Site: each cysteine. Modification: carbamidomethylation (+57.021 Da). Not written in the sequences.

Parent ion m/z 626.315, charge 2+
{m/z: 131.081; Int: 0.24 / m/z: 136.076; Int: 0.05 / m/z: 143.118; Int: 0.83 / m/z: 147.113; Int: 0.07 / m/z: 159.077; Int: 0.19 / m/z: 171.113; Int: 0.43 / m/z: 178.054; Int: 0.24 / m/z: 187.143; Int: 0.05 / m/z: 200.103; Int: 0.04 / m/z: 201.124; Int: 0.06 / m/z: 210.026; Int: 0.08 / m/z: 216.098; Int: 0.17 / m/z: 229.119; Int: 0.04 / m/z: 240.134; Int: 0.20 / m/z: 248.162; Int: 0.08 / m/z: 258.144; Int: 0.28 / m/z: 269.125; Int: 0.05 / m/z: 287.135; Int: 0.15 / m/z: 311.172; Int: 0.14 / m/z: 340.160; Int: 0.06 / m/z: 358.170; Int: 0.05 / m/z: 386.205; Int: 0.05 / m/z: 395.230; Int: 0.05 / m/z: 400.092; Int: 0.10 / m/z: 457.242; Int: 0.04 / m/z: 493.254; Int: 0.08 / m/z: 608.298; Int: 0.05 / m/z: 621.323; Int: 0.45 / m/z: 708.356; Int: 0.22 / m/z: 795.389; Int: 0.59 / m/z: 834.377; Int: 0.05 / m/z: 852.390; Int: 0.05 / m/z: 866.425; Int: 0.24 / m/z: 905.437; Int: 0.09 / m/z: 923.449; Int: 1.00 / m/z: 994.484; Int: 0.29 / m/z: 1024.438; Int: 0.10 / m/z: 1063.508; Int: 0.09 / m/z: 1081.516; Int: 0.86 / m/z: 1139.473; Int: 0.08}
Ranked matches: {"AVSAGASSPEFTK": "99%"}
Modifications: none; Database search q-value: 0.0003; Measured neutral mass: 1250.615 Da; Termini: one end was not made by the enzyme; Stretches of unproven order: A1-V2, P9-E10
Fragment assignments: 131.08 SA-CO internal, 143.12 a2, 147.11 y1, 159.08 SA internal, 171.11 b2, 200.10 AGA internal, 216.10 SAG internal, 240.13 b3-H2O, 248.16 y2, 258.14 b3, 287.14 SAGA internal, 311.17 b4-H2O, 386.21 b5, 395.23 y3, 457.24 b6, 621.32 y5, 708.36 y6, 795.39 y7, 866.43 y8, 905.44 y9-H2O, 923.45 y9, 994.48 y10, 1063.51 y11-H2O, 1081.52 y11

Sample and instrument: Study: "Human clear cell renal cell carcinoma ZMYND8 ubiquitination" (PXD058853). Sample organism: Homo sapiens. The study asks how the ubiquitin ligase adaptor SPOP modifies ZMYND8 in clear cell renal cell carcinoma and drives mTOR inhibitor resistance. For this dataset, tagged ZMYND8 was co-expressed with ubiquitin and SPOP in 293T cells and immunopurified (anti-HA or anti-Flag) to map ubiquitination sites. Sample conditions: strain: HEK293T; material: cell lysate immunoprecipitate; genotype: overexpression of tagged ZMYND8, ubiquitin and SPOP. Enzyme: trypsin. The spectra were recorded on LTQ Orbitrap Elite. Fragments with a clear isotope pattern were recalculated as singly charged ions.